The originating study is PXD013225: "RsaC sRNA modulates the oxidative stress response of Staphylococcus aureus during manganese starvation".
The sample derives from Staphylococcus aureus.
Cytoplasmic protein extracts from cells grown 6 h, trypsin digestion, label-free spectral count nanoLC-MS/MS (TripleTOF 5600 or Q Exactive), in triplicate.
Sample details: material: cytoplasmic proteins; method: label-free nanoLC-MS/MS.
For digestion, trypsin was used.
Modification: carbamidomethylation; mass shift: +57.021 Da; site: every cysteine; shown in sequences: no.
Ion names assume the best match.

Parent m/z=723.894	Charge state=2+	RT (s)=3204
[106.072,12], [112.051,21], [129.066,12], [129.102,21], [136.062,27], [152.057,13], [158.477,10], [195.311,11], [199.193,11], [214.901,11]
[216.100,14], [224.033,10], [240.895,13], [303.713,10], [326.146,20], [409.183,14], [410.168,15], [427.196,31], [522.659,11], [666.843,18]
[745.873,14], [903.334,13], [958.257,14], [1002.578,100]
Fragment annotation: y9 = 1002.578; b2 = 129.066; y1-H2O = 129.102; b4-H2O = 326.146; b5-H2O = 427.196
Possible identities:
1. GANTTPETVSLTKK (uncertain)